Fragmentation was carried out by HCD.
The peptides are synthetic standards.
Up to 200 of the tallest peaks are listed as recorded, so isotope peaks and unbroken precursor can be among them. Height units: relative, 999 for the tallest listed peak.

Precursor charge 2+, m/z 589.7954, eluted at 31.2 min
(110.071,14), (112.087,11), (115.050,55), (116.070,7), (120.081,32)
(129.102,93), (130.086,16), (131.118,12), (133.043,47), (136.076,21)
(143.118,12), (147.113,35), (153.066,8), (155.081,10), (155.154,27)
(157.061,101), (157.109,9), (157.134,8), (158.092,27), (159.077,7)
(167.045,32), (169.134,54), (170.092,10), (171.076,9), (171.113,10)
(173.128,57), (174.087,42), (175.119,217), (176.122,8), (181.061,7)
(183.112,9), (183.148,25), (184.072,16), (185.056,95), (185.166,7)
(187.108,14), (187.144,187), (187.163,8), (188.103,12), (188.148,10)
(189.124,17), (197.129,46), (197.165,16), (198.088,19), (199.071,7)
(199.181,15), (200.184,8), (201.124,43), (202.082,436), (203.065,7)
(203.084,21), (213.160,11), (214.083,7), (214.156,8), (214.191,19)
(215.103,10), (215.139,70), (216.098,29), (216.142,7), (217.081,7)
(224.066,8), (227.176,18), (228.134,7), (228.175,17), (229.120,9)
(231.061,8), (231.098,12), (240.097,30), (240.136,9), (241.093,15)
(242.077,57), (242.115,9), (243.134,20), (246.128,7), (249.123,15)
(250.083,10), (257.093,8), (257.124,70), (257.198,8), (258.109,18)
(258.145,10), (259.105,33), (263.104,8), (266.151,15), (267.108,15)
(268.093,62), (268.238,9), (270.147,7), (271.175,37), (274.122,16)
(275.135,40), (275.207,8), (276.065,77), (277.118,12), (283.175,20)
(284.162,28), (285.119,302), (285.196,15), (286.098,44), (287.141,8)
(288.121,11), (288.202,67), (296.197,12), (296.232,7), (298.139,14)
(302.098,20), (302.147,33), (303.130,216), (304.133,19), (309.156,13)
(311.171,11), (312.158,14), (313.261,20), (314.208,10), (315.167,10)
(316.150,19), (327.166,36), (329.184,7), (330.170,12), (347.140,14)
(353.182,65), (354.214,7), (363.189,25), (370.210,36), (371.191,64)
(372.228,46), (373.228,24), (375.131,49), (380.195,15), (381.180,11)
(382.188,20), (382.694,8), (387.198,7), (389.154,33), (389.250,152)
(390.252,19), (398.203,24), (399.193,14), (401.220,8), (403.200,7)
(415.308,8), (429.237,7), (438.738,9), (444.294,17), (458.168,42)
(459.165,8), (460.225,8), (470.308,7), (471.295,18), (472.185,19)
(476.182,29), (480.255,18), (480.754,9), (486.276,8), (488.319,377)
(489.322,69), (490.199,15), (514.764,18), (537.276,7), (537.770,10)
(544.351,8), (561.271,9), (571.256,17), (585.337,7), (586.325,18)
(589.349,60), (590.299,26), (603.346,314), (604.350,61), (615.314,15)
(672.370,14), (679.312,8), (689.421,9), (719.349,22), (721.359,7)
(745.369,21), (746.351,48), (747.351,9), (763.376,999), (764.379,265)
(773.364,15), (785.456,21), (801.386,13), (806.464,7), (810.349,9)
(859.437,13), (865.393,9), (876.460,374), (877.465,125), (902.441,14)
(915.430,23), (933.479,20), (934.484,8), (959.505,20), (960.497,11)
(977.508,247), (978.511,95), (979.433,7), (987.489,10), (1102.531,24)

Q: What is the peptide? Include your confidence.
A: SNTLC(+57.02)DVTLR
Certainty: 99%

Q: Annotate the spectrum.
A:
- 763.376: y6
- 202.082: b2
- 488.319: y4
- 876.460: y7
- 603.346: y5
- 285.119: b3-H2O
- 764.379: y6 isotope
- 977.508: y8
- 175.119: y1
- 303.130: b3
- 187.144: TL-CO internal
- 389.250: y3
- 877.465: y7 isotope
- 185.056: b2-NH3
- 978.511: y8 isotope
- 276.065: C(+57.02)D internal
- 215.139: TL internal
- 489.322: y4 isotope
- 288.202: y2
- 604.350: y5 isotope
- 173.128: VT-CO internal
- 375.131: C(+57.02)DV internal
- 746.351: y6-NH3
- 133.043: imm. C(cam)
- 372.228: y3-NH3
- 197.129: TL-H2O internal
- 201.124: VT internal
- 174.087: a2
- 275.135: a3
- 271.175: y2-NH3
- 216.098: NT internal
- 476.182: C(+57.02)DVT internal
- 158.092: y1-NH3
- 398.203: b4-H2O
- 373.228: y3-NH3 isotope
- 745.369: y6-H2O
- 203.084: b2 isotope
- 959.505: y8-H2O
- 382.188: y6^2+
- 390.252: y3 isotope
- 198.088: NT-H2O internal
- 304.133: b3 isotope
- 316.150: DVT internal
- 480.255: y8-H2O^2+
- 471.295: y4-NH3
- 586.325: y5-NH3
- 184.072: b2-H2O
- 274.122: LC(+57.02) internal
- 490.199: TLC(+57.02)D internal
- 187.108: DV-CO internal
- 298.139: DVT-H2O internal
- 859.437: y7-NH3
- 188.103: NT-CO internal
- 296.197: VTL-H2O internal
- 112.087: imm. R-NH3
- 311.171: NTL-H2O internal
- 314.208: VTL internal
- 188.148: TL-CO internal isotope
- 215.103: DV internal
- 537.770: y9-NH3^2+
- 480.754: y8-H2O^2+ isotope
- 747.351: y6-NH3 isotope
- 183.112: VT-H2O internal
- 438.738: y7^2+
- 157.109: y1-H2O
- 382.694: y6^2+ isotope
- 176.122: y1 isotope
- 585.337: y5-H2O
- 216.142: TL internal isotope
- 246.128: LC(+57.02)-CO internal
- 470.308: y4-H2O
- 537.276: y9-H2O^2+
- 429.237: DVTL internal
- 329.184: NTL internal

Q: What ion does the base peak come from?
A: At m/z 763.376 the ion is y6, which denotes the last 6 residues (CDVTLR), charge 1+.

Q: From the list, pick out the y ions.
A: y1, y2, y3, y4, y5, y6, y7 and y8.